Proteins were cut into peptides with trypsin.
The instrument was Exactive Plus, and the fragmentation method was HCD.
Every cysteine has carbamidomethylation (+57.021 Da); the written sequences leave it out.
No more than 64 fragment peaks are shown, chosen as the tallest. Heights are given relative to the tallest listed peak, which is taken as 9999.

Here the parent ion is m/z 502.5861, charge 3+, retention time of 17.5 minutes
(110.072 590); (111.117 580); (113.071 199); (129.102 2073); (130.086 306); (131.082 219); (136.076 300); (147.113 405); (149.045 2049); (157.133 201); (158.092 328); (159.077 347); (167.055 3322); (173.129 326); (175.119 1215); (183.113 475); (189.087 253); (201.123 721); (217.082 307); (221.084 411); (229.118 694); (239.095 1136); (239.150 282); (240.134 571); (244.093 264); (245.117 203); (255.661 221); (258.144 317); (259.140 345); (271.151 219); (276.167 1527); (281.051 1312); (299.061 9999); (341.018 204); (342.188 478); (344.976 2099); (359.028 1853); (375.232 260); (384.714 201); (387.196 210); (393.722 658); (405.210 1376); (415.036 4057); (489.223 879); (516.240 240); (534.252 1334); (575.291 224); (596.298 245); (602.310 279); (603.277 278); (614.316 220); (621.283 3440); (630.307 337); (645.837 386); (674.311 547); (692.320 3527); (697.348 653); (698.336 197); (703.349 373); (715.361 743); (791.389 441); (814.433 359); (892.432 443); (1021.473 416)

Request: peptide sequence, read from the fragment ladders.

A neutral mass of 1504.736 Da follows from the precursor at m/z 502.5861 with charge 3+.

y series, C-terminal end first, starting from the mass of water plus a proton (19.018):
y1 175.119: +156.101 = R
y2 276.167: +101.048 = T
y3 405.210: +129.043 = E
y4 534.252: +129.042 = E
y5 621.283: +87.031 = S
y6 692.320: +71.037 = A
y7 791.389: +99.069 = V
y8 892.432: +101.043 = T
y9 1021.473: +129.041 = E
Going from the last y ion to the whole peptide (MH+): 484.27 = a gap, not read here

The b-ion series, read from the N-terminus, with a start of 1.007 (one proton):
b2 229.118: +228.111 = tentatively D + L/I, or E + V, or M + P, order unknown
b? 614.316: +385.198 = a gap, not read here
b? 715.361: +101.045 = T
b? 814.433: +99.072 = V

Between the cleavages of b 229.118 and y 1021.473, by the precursor mass: 256.16 = tentatively K + Q, order unknown

What the steps support is [gap 228.111][gap 256.16]ETVASEETR; they leave the rest open.

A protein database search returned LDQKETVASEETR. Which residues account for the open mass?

LD accounts for the 228.111 gap (calc. 228.111).
QK accounts for the 256.16 gap (calc. 256.154).
Calculated mass 1504.737 Da; observed 1504.736 Da.

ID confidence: near certain
Labelled peaks: 175.12 y1; 276.17 y2; 405.21 y3; 534.25 y4; 621.28 y5; 692.32 y6; 791.39 y7; 892.43 y8; 1021.47 y9; 575.29 y10^2+; 229.12 b2; 614.32 b5; 715.36 b6; 814.43 b7; 158.09 y1-NH3; 259.14 y2-NH3; 387.20 y3-H2O; 516.24 y4-H2O; 603.28 y5-H2O; 674.31 y6-H2O; 596.30 b5-H2O; 697.35 b6-H2O; 698.34 b6-NH3; 201.12 a2; 240.13 internal VAS-H2O; 258.14 internal VAS